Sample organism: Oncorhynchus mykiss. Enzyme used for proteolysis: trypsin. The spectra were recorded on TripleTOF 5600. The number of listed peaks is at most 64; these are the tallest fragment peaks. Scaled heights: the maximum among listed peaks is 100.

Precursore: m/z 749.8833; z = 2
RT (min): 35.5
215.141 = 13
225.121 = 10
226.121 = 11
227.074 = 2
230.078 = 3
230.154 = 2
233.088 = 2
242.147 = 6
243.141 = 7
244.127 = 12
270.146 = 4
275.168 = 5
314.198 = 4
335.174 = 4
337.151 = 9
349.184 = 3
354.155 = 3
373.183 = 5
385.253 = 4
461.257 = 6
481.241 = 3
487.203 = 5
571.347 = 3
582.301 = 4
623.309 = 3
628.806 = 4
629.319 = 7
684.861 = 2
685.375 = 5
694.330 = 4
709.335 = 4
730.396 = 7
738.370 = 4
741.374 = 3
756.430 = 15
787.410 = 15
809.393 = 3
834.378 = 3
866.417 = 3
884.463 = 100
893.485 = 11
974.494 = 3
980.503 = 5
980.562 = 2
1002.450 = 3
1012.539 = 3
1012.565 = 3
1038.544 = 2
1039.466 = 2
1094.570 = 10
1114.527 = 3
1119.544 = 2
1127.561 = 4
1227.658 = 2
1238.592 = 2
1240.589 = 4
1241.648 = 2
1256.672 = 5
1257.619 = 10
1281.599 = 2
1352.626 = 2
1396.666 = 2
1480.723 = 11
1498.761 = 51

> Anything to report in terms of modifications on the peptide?
Nope.

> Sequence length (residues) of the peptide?
14 amino acid residues.

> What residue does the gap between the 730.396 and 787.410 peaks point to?
The two peaks differ by 57.014; this matches glycine (G), residue mass 57.021.

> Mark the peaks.
275.17 (y(3)); 461.26 (y(4)); 730.40 (y(7)); 787.41 (y(8)); 884.46 (y(9)); 1012.57 (y(10)); 628.81 (y(12)++); 487.20 (b(4)); 866.42 (b(8)); 1281.60 (b(12)); 1352.63 (b(13)); 1238.59 (y(12)-H2O); 225.12 (b(2)-H2O); 694.33 (b(6)-H2O); 215.14 (a(2)); 741.37 (precursor-NH3++); 1498.76 (precursor); 270.15 (int PTA)

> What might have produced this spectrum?
  EIEDKPGPTAWGAK 99%